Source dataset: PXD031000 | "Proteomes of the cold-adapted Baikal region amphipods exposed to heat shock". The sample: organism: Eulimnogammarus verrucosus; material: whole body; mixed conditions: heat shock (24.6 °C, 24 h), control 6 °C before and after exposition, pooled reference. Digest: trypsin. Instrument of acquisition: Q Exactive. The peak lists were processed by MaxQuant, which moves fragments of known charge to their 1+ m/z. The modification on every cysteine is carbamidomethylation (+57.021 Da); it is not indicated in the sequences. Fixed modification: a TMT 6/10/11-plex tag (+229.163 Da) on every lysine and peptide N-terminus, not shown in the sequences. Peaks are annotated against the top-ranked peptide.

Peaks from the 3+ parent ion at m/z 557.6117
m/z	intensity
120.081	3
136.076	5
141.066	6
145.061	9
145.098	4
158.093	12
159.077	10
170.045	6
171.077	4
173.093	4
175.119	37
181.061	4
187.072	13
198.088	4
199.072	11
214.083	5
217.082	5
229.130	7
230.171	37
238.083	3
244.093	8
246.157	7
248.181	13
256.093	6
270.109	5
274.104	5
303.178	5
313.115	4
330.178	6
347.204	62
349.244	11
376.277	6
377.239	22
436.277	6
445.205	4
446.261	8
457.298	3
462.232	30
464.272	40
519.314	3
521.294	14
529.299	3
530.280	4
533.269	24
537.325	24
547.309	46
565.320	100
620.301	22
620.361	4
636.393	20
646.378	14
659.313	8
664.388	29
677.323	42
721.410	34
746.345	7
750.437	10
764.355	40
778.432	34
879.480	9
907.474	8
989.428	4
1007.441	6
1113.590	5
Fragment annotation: 175.119 y1 | 246.157 y2 | 347.204 y3 | 462.232 y4 | 533.269 y5 | 620.301 y6 | 677.323 y7 | 764.355 y8 | 1007.441 y11 | 377.239 b1 | 464.272 b2 | 565.320 b3 | 664.388 b4 | 721.410 b5 | 778.432 b6 | 907.474 b7 | 158.093 y1-NH3 | 229.130 y2-NH3 | 330.178 y3-NH3 | 445.205 y4-NH3 | 659.313 y7-H2O | 746.345 y8-H2O | 989.428 y11-H2O | 446.261 b2-H2O | 547.309 b3-H2O | 646.378 b4-H2O | 349.244 a1 | 436.277 a2 | 537.325 a3 | 636.393 a4 | 750.437 a6 | 879.480 a7 | 141.066 internal SA-H2O | 145.061 internal SG | 145.098 internal TA-CO | 159.077 internal SA | 173.093 internal TA | 187.072 internal GE | 199.072 internal ES-H2O | 217.082 internal ES | 244.093 internal GGE | 256.093 internal GES-H2O | 274.104 internal GES | 120.081 immonium F | 230.171 tag ion
Proposed peptide: FSTVGGESGSADTAR
Est. probability: 0.99
Molecular formula: C66[13C]4H112N19[15N]O27
Mass error: +1.3 ppm
Matched intensity: 89%
Backbone bonds with an ion: 14 of 14
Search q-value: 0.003
Neutral mass: 1669.813 Da
Order taken from the database: none